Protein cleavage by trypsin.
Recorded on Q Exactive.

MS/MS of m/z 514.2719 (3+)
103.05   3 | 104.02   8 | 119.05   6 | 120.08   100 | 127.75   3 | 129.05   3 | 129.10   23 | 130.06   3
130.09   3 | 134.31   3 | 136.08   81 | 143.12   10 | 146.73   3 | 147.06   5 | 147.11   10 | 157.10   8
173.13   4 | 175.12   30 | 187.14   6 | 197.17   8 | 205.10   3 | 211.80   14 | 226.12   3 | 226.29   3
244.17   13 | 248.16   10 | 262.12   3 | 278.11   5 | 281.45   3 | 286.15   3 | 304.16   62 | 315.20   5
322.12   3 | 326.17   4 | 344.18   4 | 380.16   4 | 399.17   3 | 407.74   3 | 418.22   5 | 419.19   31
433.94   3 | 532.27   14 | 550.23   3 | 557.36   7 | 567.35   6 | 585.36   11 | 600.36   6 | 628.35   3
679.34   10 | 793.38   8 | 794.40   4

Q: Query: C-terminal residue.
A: The residue is arginine (R).

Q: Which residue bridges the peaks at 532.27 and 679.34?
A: The gap is 147.07, which matches phenylalanine (F), residue mass 147.07.

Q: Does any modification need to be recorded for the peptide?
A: None.

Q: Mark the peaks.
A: 175.12 y1, 304.16 y2, 419.19 y3, 532.27 y4, 679.34 y5, 793.38 y6, 585.36 b5, 286.15 y2-H2O, 567.35 b5-H2O, 557.36 a5, 262.12 int(NF), 278.11 int(YN), 326.17 int(IET-H2O), 344.18 int(IET), 120.08 imm(F), 136.08 imm(Y)

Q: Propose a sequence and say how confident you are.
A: KIETIYNFIDER
Reliability: 0.99

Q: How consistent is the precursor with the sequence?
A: The calculated m/z is 514.2717, so the error is +0.4 ppm.

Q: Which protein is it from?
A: N-acetyl-alpha-D-glucosaminyl L-malate synthase (bshA, P42982), residues 168 to 179.

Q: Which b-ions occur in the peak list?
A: b5.